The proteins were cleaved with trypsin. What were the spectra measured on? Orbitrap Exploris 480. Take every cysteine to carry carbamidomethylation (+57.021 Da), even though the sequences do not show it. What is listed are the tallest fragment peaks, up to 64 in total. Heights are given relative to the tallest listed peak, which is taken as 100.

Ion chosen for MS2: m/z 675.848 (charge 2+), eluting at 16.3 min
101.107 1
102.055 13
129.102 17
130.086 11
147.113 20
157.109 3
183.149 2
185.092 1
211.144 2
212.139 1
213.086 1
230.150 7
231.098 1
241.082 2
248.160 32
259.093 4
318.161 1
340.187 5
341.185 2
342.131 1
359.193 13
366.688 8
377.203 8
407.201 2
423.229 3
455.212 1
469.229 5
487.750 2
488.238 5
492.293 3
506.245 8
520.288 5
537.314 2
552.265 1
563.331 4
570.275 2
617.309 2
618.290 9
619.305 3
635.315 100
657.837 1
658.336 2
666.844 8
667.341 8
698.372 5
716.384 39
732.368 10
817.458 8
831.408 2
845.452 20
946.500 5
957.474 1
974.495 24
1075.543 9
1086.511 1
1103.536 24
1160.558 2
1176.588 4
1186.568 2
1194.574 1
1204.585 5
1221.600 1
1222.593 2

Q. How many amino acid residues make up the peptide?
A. A total of 11 residues.

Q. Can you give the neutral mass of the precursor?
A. In daltons, 1349.681, from (m/z − 1.00728) × 2.

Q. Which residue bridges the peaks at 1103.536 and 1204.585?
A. It works out to 101.049, which fits threonine (T) (residue mass 101.048).

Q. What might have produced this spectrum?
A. RSYIDPLEETK
Confidence in the match: very high, 99%
Competing matches: nothing close

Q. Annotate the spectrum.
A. K immonium at 101.11, E immonium at 102.06, y1-H2O at 129.10, y1-NH3 at 130.09, y1 at 147.11, int(PL-CO) at 183.15, int(DP-CO) at 185.09, int(PL) at 211.14, int(DP) at 213.09, y2-H2O at 230.15, int(ET) at 231.10, int(EE-H2O) at 241.08, y2 at 248.16, int(EE) at 259.09, b5(2+) at 318.16, int(PLE) at 340.19, y3-H2O at 359.19, b6(2+) at 366.69, y3 at 377.20, b3 at 407.20, b7(2+) at 423.23, int(DPLE) at 455.21, int(PLEE) at 469.23, b8(2+) at 487.75, y4-H2O at 488.24, a4 at 492.29, y4 at 506.25, b4 at 520.29, int(PLEET) at 570.28, b5-H2O at 617.31, b5-NH3 at 618.29, b5 at 635.32, precursor-H2O(2+) at 666.84, precursor-NH3(2+) at 667.34, y6-H2O at 698.37, y6 at 716.38, b6 at 732.37, a7 at 817.46, y7 at 831.41, b7 at 845.45, a8 at 946.50, b8-NH3 at 957.47, b8 at 974.50, a9 at 1075.54, b9-NH3 at 1086.51, b9 at 1103.54, y10-H2O at 1176.59, b10-H2O at 1186.57, b10 at 1204.59

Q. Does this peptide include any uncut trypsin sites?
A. After R1; 1 in total.